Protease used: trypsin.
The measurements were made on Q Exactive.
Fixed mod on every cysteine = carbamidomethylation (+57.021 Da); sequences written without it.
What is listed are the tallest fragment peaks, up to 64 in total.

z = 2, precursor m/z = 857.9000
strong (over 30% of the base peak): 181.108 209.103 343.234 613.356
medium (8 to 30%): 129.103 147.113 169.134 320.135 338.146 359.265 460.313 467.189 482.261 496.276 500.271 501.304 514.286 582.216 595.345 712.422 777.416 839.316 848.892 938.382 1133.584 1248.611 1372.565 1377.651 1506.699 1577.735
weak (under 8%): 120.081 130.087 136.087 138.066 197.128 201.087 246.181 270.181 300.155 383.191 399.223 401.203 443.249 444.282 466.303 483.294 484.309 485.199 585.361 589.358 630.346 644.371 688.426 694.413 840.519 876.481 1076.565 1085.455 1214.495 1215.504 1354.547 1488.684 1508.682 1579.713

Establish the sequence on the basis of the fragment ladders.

The precursor, m/z 857.9000 with charge state 2+, has neutral mass 1713.785 Da.

We read the y series from the C-terminus, starting from water plus a proton (19.018):
y1 147.113: +128.095 = K
y2 246.181: +99.068 = V
y3 343.234: +97.053 = P
y4 444.282: +101.048 = T
y5 501.304: +57.022 = G
y6 630.346: +129.042 = E
y7 777.416: +147.070 = F
y8 876.481: +99.065 = V
y10 1076.565: +200.084 = a gap that may be A + E (this step gives no order)
y11 1133.584: +57.019 = G
y12 1248.611: +115.027 = tentatively D
y13 1377.651: +129.040 = E
y14 1506.699: +129.048 = E
y15 1577.735: +71.036 = A
Gap between the last y ion and the whole peptide (MH+): 137.06 = H

The b ladder begins at 1.007 (a proton) and is read from the N-terminus:
b2 209.103: +208.096 = a gap that may be A + H (this step gives no order)
b3 338.146: +129.043 = E
b4 467.189: +129.043 = E
b5 582.216: +115.027 = tentatively D
b(n) 839.316: +257.100 = a gap that may be A + W, or C(+57.02) + P, or E + Q (this step gives no order)
b(n) 938.382: +99.066 = V
b(n) 1085.455: +147.073 = F
b(n) 1214.495: +129.040 = E
b(n) 1372.565: +158.070 = a gap that may be A + S, or G + T (this step gives no order)
Going from the last b ion to the whole peptide (MH+ minus water): 324.22 = a stretch of undetermined residues

That gives HAEE<115.027>G<200.084>VFEGTPVK; these steps do not settle the rest.

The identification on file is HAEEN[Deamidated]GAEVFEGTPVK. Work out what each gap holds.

115.027 Da is N[Deamidated], whose residues add up to 115.027.
200.084 Da is AE, whose residues add up to 200.080.
Whole peptide: calculated 1713.785 Da, measured 1713.785.

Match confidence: 99%
Peak labels: 120.081: imm(F), 129.103: y1-H2O, 130.087: y1-NH3, 147.113: y1, 169.134: int PV-CO, 181.108: a2, 197.128: int PV, 201.087: int AE, 209.103: b2, 246.181: y2, 300.155: int AEV, 320.135: b3-H2O, 338.146: b3, 343.234: y3, 444.282: y4, 467.189: b4, 483.294: y5-H2O, 501.304: y5, 582.216: b5, 630.346: y6, 777.416: y7, 839.316: b8, 848.892: prec-H2O(2+), 876.481: y8, 938.382: b9, 1076.565: y10, 1085.455: b10, 1133.584: y11, 1214.495: b11, 1215.504: b11 13C, 1248.611: y12, 1354.547: b13-H2O, 1372.565: b13, 1377.651: y13, 1488.684: y14-H2O, 1506.699: y14, 1577.735: y15